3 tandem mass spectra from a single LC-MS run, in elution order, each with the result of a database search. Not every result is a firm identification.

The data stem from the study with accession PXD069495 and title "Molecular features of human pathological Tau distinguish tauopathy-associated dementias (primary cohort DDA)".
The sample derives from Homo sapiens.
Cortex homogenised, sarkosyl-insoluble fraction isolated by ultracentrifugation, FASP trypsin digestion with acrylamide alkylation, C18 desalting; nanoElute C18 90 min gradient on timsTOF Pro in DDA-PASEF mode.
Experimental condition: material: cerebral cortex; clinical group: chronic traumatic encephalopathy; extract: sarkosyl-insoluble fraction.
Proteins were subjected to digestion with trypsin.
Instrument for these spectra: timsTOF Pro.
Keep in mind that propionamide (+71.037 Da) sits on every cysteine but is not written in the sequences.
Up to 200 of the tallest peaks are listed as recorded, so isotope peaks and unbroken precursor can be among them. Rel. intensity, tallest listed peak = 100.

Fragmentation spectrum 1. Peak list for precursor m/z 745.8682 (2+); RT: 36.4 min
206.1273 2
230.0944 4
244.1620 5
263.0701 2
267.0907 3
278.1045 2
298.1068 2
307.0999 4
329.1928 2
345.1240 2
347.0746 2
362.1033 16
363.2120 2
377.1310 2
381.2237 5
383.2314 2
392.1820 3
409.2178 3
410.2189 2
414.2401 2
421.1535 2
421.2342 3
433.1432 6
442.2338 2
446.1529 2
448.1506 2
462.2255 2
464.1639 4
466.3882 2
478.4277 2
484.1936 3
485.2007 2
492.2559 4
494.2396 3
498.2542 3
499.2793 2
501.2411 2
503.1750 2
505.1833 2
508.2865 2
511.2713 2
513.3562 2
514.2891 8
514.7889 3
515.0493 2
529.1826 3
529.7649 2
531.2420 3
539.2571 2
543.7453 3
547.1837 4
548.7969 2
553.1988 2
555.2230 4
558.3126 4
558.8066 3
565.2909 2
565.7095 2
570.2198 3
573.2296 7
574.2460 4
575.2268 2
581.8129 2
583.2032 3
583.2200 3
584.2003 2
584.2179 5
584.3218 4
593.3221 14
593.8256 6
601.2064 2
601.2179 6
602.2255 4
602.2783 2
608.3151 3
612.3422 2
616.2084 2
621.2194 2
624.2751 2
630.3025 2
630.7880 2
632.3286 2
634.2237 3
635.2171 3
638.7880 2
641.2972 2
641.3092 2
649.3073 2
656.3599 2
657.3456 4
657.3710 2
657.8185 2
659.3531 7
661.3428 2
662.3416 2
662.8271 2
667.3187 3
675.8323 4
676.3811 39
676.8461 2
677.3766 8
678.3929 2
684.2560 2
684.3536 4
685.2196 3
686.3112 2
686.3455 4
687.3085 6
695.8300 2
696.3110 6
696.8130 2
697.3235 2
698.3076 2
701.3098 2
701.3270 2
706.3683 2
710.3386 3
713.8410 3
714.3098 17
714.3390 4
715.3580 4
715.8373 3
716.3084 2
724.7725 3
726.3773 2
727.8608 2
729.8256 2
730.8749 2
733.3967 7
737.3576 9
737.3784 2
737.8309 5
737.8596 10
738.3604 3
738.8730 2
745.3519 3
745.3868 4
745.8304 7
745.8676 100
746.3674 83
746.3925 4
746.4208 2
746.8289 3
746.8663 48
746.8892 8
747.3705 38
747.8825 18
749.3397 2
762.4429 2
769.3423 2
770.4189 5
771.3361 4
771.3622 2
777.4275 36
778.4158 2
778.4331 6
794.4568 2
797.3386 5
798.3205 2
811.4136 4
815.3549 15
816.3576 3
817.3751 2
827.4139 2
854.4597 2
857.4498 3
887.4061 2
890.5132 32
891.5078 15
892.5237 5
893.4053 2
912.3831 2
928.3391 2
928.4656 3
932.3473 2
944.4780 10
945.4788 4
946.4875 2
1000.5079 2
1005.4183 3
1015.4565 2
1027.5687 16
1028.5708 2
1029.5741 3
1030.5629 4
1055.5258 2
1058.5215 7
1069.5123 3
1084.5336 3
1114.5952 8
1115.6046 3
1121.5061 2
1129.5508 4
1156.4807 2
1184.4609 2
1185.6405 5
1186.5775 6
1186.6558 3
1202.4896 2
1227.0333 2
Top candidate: CMASHLTPAVYAR - secure
Formula: C64H103N19O18S2
Assigned peaks: 409.2178: y(3) +YAR, 508.2865: y(4) +V, 676.3811: y(6) +PA, 777.4275: y(7) +T, 890.5132: y(8) +L, 1027.5687: y(9) +H, 514.2891: y(9)++, 1114.5952: y(10) +S, 1185.6405: y(11) +A, 593.3221: y(11)++, 377.1310: b(3) +CMA, 464.1639: b(4) +S, 601.2179: b(5) +H, 714.3098: b(6) +L, 815.3549: b(7) +T, 659.3531: y(6)-NH3, 548.7969: y(10)-H2O++, 584.3218: y(11)-H2O++, 446.1529: b(4)-H2O, 583.2200: b(5)-H2O, 797.3386: b(7)-H2O, 573.2296: a(5), 686.3112: a(6), 737.3576: parent-NH3++, 745.8676: parent++, 383.2314: internal-LTPA, 514.7889: y(9)++ M+1, 593.8256: y(11)++ M+1, 602.2255: b(5) M+1, 737.8596: parent-NH3++ M+1, 738.3604: parent-NH3++ M+2, 746.3674: parent++ M+1, 778.4331: y(7) M+1, 816.3576: b(7) M+1, 1028.5708: y(9) M+1, 1115.6046: y(10) M+1

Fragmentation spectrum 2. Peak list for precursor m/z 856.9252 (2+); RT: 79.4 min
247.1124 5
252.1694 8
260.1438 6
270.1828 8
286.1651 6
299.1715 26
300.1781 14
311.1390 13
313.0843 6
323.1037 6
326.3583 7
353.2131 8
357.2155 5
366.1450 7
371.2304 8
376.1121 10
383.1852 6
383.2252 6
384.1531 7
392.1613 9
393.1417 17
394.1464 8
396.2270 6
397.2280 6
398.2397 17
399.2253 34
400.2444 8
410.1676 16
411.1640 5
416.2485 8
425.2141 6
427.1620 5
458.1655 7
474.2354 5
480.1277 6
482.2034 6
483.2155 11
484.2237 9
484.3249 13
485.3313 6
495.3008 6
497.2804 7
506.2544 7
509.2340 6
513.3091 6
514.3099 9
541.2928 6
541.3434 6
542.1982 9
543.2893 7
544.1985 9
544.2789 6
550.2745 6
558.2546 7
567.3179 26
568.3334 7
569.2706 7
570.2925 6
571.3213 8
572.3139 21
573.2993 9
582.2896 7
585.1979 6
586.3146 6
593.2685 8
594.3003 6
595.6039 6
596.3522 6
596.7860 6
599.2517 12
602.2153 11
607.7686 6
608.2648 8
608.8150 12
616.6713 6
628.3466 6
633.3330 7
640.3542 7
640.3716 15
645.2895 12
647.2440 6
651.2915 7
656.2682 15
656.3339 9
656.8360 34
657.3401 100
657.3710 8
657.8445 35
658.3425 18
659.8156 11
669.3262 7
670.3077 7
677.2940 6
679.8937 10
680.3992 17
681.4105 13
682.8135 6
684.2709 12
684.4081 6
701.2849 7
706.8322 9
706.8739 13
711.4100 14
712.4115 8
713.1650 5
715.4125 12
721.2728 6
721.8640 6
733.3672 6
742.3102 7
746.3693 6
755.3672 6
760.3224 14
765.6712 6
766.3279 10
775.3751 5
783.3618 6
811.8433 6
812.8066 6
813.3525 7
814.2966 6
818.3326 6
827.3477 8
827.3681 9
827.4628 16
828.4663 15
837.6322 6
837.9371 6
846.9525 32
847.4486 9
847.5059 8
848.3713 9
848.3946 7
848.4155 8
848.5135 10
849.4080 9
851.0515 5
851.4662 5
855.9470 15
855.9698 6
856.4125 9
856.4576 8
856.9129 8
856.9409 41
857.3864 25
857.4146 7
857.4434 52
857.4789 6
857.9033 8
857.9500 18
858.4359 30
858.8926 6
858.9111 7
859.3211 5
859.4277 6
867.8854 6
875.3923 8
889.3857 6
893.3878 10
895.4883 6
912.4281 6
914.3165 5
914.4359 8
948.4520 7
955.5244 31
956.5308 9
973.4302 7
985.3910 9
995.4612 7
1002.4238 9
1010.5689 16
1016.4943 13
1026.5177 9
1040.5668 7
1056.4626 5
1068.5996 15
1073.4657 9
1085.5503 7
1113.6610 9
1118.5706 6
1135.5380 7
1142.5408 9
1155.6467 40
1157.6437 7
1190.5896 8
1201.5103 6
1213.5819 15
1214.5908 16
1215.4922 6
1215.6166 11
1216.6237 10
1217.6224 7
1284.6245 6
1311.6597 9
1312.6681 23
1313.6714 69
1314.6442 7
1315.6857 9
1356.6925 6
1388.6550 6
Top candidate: VVAELQAGTCFINNY - probable
Formula: C76H117N19O24S
Assigned peaks: 410.1676: y(3) +NNY, 670.3077: y(5) +FI, 1002.4238: y(8) +GTC, 1073.4657: y(9) +A, 1201.5103: y(10) +Q, 270.1828: b(3) +VVA, 399.2253: b(4) +E, 640.3716: b(6) +LQ, 711.4100: b(7) +A, 1190.5896: b(11), 393.1417: y(3)-NH3, 827.3477: y(6)-NH3, 985.3910: y(8)-NH3, 1056.4626: y(9)-NH3, 252.1694: b(3)-H2O, 851.4662: b(9)-H2O, 371.2304: a(4), 848.4155: parent-NH3++, 394.1464: y(3)-NH3 M+1, 712.4115: b(7) M+1

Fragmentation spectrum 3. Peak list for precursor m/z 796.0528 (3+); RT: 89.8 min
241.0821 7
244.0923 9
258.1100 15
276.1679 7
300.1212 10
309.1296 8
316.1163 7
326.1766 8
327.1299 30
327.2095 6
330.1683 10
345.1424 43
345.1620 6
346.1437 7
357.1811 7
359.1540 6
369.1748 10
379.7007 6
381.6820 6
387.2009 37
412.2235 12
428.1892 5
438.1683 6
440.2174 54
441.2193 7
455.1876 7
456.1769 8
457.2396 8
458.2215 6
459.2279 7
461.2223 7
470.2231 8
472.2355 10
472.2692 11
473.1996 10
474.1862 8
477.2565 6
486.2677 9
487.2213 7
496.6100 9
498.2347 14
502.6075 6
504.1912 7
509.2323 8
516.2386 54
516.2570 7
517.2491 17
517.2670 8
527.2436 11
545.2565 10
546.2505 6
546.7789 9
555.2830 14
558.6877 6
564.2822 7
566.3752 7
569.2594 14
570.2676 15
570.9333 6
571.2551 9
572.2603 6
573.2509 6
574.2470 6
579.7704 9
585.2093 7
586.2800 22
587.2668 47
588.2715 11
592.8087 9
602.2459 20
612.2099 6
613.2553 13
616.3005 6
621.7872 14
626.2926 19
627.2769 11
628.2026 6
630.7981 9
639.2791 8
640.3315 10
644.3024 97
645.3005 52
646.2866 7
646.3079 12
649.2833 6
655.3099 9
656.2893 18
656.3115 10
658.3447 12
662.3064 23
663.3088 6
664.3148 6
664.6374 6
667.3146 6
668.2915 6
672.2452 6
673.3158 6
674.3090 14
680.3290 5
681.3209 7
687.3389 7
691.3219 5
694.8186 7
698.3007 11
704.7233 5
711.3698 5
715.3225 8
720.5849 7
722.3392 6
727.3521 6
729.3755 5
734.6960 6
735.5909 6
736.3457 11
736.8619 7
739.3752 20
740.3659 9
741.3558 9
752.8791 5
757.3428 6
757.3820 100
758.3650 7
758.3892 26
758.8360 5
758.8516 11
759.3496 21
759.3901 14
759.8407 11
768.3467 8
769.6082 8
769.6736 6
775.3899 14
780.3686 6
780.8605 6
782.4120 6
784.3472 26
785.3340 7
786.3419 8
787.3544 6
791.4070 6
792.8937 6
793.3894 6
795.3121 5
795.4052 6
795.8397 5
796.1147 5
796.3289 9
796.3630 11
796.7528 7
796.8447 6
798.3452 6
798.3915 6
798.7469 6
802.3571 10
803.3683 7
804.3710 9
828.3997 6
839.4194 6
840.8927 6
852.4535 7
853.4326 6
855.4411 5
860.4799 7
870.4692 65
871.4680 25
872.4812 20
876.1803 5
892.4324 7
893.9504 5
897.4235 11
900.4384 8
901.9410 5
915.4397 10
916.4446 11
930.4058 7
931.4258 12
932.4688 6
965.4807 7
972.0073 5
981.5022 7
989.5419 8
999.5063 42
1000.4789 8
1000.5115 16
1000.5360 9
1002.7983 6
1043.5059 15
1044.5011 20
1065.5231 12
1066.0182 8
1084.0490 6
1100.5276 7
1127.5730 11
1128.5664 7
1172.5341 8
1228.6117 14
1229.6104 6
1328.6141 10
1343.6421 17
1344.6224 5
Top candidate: no confident match